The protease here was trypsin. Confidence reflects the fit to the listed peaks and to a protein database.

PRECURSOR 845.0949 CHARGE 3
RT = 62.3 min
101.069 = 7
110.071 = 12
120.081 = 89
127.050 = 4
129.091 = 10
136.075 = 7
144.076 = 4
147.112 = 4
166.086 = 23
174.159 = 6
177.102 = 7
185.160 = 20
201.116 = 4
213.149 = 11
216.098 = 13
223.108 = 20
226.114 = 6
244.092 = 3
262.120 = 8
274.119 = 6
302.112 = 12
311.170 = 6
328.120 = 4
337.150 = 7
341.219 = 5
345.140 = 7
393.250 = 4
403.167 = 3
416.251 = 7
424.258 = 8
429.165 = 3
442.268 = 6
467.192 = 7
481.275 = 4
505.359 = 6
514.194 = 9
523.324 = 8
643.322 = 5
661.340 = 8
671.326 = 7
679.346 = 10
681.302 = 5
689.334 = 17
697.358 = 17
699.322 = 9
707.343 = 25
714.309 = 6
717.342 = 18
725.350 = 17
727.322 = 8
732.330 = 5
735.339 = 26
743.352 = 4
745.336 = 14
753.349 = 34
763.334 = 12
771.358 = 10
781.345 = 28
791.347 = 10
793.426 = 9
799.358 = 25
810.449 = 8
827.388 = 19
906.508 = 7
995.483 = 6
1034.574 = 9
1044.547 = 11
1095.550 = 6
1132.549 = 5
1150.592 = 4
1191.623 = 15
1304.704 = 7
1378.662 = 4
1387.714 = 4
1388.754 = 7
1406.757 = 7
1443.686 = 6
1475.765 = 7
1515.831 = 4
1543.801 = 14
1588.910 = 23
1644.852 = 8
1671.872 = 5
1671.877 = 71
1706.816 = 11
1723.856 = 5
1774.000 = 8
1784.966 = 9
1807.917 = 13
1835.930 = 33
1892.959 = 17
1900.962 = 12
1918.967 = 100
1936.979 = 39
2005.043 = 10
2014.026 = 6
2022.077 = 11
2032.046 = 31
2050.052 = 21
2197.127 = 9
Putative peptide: LVQTVHDLQGTITHEYTLFNGF
Est. probability: 0.99
PTMs: none | Share of listed intensity explained: 39% | Backbone bonds with an ion: 14 of 21 | Observed mass: 2532.263 Da | Peptide ends: one end was not made by the enzyme | Residues whose order the peaks leave open: L1-Q3, V5-D7, G10-T11, I12-T13, E15-Y16
Peaks accounted for: 166.086 (y1), 223.108 (y2), 337.150 (y3), 671.326 (y11²⁺), 341.219 (b3), 442.268 (b4), 793.426 (b7), 906.508 (b8), 1034.574 (b9), 1406.757 (b13), 1543.801 (b14), 1835.930 (b16), 1936.979 (b17), 2050.052 (b18), 2197.127 (b19), 467.192 (y4-NH3), 1723.856 (y15-NH3), 424.258 (b4-H2O), 523.324 (b5-H2O), 1388.754 (b13-H2O), 1918.967 (b17-H2O), 2032.046 (b18-H2O), 1515.831 (a14), 2022.077 (a18), 110.071 (immonium H), 120.081 (immonium F), 136.075 (immonium Y)